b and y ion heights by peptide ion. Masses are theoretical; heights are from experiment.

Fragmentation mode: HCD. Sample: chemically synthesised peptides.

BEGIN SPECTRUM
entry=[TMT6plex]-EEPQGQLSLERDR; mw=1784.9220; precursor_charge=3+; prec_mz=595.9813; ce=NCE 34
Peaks
175.119: 1000 (y1)
488.255: 920 (b2)
806.412: 830 (b12++)
649.844: 740 (y11++)
223.627: 480 (y3++)
713.367: 240 (b4)
770.388: 240 (b5)
714.365: 230 (y12++)
359.213: 210 (b1)
898.447: 190 (b6)
537.289: 110 (y9++)
585.308: 110 (b3)
444.749: 100 (y7++)
775.406: 100 (y6)
290.146: 90 (y2)
388.206: 90 (y6++)
575.290: 60 (y4)
748.899: 60 (b11++)
508.778: 50 (y8++)
344.690: 40 (y5++)
446.247: 30 (y3)
688.374: 30 (y5)
888.490: 30 (y7)
1011.531: 30 (b7)
288.148: 20 (y4++)
1340.690: 20 (b10)
1073.570: 10 (y9)
1098.563: 10 (b8)
END SPECTRUM

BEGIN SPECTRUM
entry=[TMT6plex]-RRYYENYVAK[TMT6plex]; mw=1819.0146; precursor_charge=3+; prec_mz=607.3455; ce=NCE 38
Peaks
447.313: 1000 (y2)
546.381: 570 (y3)
376.276: 410 (y1)
556.296: 330 (b6++)
499.274: 250 (b5++)
637.828: 220 (b7++)
709.445: 220 (y4)
476.769: 170 (y6++)
687.362: 140 (b8++)
722.880: 100 (b9++)
271.690: 80 (b2++)
386.271: 70 (b1)
412.247: 70 (y5++)
717.883: 70 (y9++)
434.753: 60 (b4++)
952.530: 60 (y6)
1115.593: 40 (y7)
353.222: 30 (b3++)
1278.657: 30 (y8)
END SPECTRUM

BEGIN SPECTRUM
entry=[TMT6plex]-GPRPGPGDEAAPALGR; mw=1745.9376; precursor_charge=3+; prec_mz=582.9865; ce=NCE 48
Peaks
482.264: 1000 (b8++)
546.785: 870 (b9++)
175.119: 830 (y1)
513.314: 750 (y5)
582.304: 670 (b10++)
287.192: 580 (b1)
617.823: 530 (b11++)
655.389: 410 (y7)
784.431: 370 (y8)
584.352: 280 (y6)
1207.607: 280 (y13)
416.262: 250 (y4)
328.198: 240 (y7++)
232.140: 200 (y2)
345.224: 190 (y3)
956.480: 140 (y10)
963.521: 140 (b8)
270.676: 130 (b3++)
1053.532: 110 (y11)
1110.554: 100 (y12)
257.161: 90 (y5++)
666.349: 80 (b12++)
899.458: 80 (y9)
1234.638: 80 (b11)
540.346: 70 (b3)
1092.564: 70 (b9)
1163.601: 60 (b10)
424.751: 50 (b7++)
347.714: 40 (b5++)
786.920: 40 (b15++)
384.244: 30 (b2)
527.270: 30 (y11++)
701.867: 30 (b13++)
END SPECTRUM

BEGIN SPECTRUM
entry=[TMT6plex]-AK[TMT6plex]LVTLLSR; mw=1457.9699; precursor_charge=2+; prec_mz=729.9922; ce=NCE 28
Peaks
175.119: 1000 (y1)
542.878: 920 (b6++)
599.420: 840 (b7++)
1284.865: 660 (b8)
486.336: 610 (b5++)
435.812: 390 (b4++)
642.936: 300 (b8++)
1197.833: 300 (b7)
658.465: 270 (b2)
971.665: 240 (b5)
771.549: 230 (b3)
870.618: 230 (b4)
301.207: 200 (b1)
1158.777: 190 (y8)
579.892: 180 (y8++)
262.151: 170 (y2)
589.367: 160 (y5)
801.519: 140 (y7)
488.319: 130 (y4)
688.435: 120 (y6)
375.235: 80 (y3)
END SPECTRUM

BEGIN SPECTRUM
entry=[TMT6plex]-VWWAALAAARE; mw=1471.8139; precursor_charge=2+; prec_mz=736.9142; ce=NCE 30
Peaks
329.239: 1000 (b1)
1144.590: 650 (y10)
772.431: 550 (y8)
701.394: 430 (y7)
515.318: 420 (b2)
663.388: 340 (b10++)
958.510: 320 (y9)
843.471: 250 (b5)
956.556: 130 (b6)
630.357: 110 (y6)
517.273: 100 (y5)
1027.593: 90 (b7)
446.236: 70 (y4)
1098.630: 70 (b8)
375.199: 50 (y3)
386.719: 30 (y8++)
304.162: 20 (y2)
END SPECTRUM

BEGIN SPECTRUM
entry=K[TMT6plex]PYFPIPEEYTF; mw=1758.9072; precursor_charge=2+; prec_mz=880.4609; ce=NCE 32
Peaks
975.586: 1000 (b6)
765.450: 510 (b4)
785.335: 260 (y6)
862.502: 200 (b5)
618.381: 150 (b3)
267.134: 100 (y2)
797.921: 100 (b11++)
1330.724: 100 (b9)
455.318: 90 (b2)
665.866: 70 (b9++)
1201.682: 60 (b8)
488.297: 50 (b6++)
747.398: 50 (b10++)
166.086: 40 (y1)
1493.788: 40 (b10)
601.345: 30 (b8++)
430.197: 20 (y3)
536.823: 20 (b7++)
995.472: 20 (y8)
END SPECTRUM

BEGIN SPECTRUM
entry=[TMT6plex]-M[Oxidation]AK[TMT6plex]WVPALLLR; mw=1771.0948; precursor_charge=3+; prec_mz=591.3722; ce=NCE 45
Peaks
175.119: 1000 (y1)
682.461: 640 (y6)
698.456: 260 (y10++)
967.609: 180 (y8)
545.828: 140 (b5++)
781.529: 130 (y7)
401.287: 110 (y3)
585.408: 110 (y5)
288.203: 90 (y2)
496.294: 90 (b4++)
629.873: 70 (b7++)
662.937: 70 (y9++)
403.254: 60 (b3++)
377.206: 30 (b1)
341.734: 10 (y6++)
594.354: 10 (b6++)
END SPECTRUM

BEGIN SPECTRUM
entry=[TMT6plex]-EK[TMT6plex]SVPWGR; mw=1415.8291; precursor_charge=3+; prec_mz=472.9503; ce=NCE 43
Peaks
402.255: 1000 (b3++)
451.789: 920 (b4++)
175.119: 830 (y1)
515.273: 780 (y4)
359.213: 200 (b1)
358.739: 190 (b2++)
701.373: 160 (y6)
232.140: 140 (y2)
418.220: 140 (y3)
529.819: 140 (y7++)
614.341: 110 (y5)
621.866: 100 (b7++)
803.503: 100 (b3)
500.316: 70 (b5++)
258.140: 40 (y4++)
593.355: 20 (b6++)
END SPECTRUM

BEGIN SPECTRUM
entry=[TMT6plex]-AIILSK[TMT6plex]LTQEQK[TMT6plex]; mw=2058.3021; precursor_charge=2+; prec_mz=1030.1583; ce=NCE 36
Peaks
414.291: 1000 (b2)
527.375: 920 (b3)
301.207: 610 (b1)
640.460: 600 (b4)
1419.857: 550 (y8)
376.276: 520 (y1)
862.483: 520 (y5)
504.334: 470 (y2)
975.567: 450 (y6)
1084.749: 380 (b6)
1197.833: 360 (b7)
1532.941: 360 (y9)
633.377: 280 (y3)
880.058: 270 (y11++)
761.435: 240 (y4)
1555.982: 240 (b10)
823.516: 230 (y10++)
1646.025: 230 (y10)
727.492: 210 (b5)
710.432: 190 (y8++)
766.974: 190 (y9++)
1332.825: 190 (y7)
1298.881: 170 (b8)
1426.940: 170 (b9)
778.495: 140 (b10++)
842.524: 130 (b11++)
1684.041: 100 (b11)
666.916: 70 (y7++)
1759.109: 70 (y11)
599.420: 50 (b7++)
649.944: 50 (b8++)
542.878: 40 (b6++)
713.974: 40 (b9++)
END SPECTRUM

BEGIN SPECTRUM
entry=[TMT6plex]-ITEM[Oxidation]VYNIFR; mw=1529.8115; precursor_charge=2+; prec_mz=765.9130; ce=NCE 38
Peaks
343.254: 1000 (b1)
175.119: 960 (y1)
573.345: 530 (b3)
444.302: 310 (b2)
712.378: 270 (y5)
720.380: 250 (b4)
819.448: 200 (b5)
811.446: 190 (y6)
322.187: 160 (y2)
1096.555: 110 (b7)
435.271: 100 (y3)
549.314: 100 (y4)
1188.572: 50 (y9)
982.512: 40 (b6)
958.482: 20 (y7)
1209.639: 20 (b8)
1356.707: 20 (b9)
END SPECTRUM

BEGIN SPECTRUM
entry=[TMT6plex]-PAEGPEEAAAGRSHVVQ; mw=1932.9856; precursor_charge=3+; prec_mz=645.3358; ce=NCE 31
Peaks
795.397: 1000 (b14++)
844.931: 760 (b15++)
584.324: 470 (b4)
246.145: 440 (y2)
147.076: 410 (y1)
894.466: 340 (b16++)
853.464: 260 (y8)
924.501: 210 (y9)
782.427: 190 (y7)
527.303: 180 (b3)
810.419: 160 (b6)
726.868: 140 (b13++)
939.462: 110 (b7)
995.538: 110 (y10)
462.754: 50 (y9++)
498.273: 50 (y10++)
683.352: 50 (b12++)
562.794: 40 (y11++)
1124.581: 40 (y11)
391.717: 30 (y7++)
427.236: 30 (y8++)
704.352: 30 (y14++)
1010.499: 30 (b8)
345.213: 20 (y3)
482.272: 20 (y4)
675.842: 20 (y13++)
END SPECTRUM

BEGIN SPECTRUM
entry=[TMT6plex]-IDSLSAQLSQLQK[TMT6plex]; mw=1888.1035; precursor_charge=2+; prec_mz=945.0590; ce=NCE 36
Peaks
458.281: 1000 (b2)
944.525: 860 (b7)
376.276: 700 (y1)
545.313: 540 (b3)
832.509: 540 (y5)
504.334: 530 (y2)
745.429: 500 (b5)
617.418: 420 (y3)
658.397: 410 (b4)
343.254: 360 (b1)
816.466: 340 (b6)
1057.609: 320 (b8)
1144.641: 320 (b9)
1231.721: 260 (y9)
1431.837: 200 (y11)
1073.652: 190 (y7)
1272.700: 160 (b10)
1546.864: 130 (y12)
1385.784: 120 (b11)
1513.842: 70 (b12)
1344.805: 60 (y10)
716.422: 20 (y11++)
END SPECTRUM

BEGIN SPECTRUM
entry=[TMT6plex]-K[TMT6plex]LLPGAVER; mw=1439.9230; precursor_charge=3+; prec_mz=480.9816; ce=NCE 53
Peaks
175.119: 1000 (y1)
294.218: 750 (b1++)
350.760: 530 (b2++)
407.302: 410 (b3++)
628.341: 220 (y6)
587.428: 170 (b1)
484.339: 140 (b5++)
531.289: 130 (y5)
304.162: 100 (y2)
700.512: 50 (b2)
474.267: 40 (y4)
403.230: 30 (y3)
455.828: 30 (b4++)
741.425: 20 (y7)
813.596: 20 (b3)
854.509: 20 (y8)
314.674: 10 (y6++)
END SPECTRUM

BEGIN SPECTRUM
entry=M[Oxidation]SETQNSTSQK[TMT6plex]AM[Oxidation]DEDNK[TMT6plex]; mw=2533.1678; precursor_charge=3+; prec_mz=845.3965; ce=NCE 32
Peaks
971.483: 1000 (y13++)
914.462: 737 (y12++)
820.422: 684 (y10++)
870.946: 684 (y11++)
1086.036: 631 (y15++)
235.075: 526 (b2)
364.117: 526 (b3)
490.319: 526 (y2)
712.876: 526 (y8++)
1035.512: 526 (y14++)
734.388: 368 (y4)
849.415: 368 (y5)
376.276: 316 (y1)
1067.488: 316 (y7)
465.165: 263 (b4)
769.870: 263 (b12++)
776.906: 263 (y9++)
605.346: 211 (y3)
996.451: 211 (y6)
593.224: 158 (b5)
END SPECTRUM